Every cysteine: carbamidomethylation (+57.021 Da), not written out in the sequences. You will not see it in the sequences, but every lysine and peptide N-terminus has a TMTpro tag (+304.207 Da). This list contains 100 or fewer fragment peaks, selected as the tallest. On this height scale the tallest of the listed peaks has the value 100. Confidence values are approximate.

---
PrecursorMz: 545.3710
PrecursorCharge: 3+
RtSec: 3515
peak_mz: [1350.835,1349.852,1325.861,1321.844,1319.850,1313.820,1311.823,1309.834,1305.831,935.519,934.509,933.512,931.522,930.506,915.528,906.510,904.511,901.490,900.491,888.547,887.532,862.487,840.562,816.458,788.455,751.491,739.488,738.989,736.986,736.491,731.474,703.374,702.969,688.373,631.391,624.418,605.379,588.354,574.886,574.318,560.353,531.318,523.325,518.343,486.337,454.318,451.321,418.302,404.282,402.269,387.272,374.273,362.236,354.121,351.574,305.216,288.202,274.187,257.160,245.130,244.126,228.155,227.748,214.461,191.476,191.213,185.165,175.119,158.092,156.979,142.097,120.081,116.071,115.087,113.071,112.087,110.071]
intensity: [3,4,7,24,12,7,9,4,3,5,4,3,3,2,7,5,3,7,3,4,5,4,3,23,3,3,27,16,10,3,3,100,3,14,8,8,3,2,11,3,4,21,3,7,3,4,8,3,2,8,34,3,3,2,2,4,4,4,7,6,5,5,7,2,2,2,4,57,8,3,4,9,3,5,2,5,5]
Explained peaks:
imm(R-NH3): 112.087
y1-NH3: 158.092
y1: 175.119
y2: 288.202
tag ion: 305.216
b1: 362.236
y3: 387.272
b3++: 454.318
y4: 486.337
b4++: 518.343
b5++: 574.886
b6++: 624.418
y7: 840.562
Possible sequences:
- GKLQLVVLR, probability 99%
PTMs: only the fixed ones; Monoisotopic mass: 1633.0900 Da; Error: +0.7 ppm; Intensity explained: 24%; Bonds covered: 8 of 8; From protein: Tight junction protein 2 (TJP2, Q9UDY2); Taxon: Homo sapiens; Order not shown by the fragments: none

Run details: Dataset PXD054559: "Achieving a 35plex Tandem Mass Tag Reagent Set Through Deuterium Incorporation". Sampled organism(s): Homo sapiens. Conditions of this sample: material: cells. Peptides were generated by digestion with trypsin. Peptides were fragmented with HCD.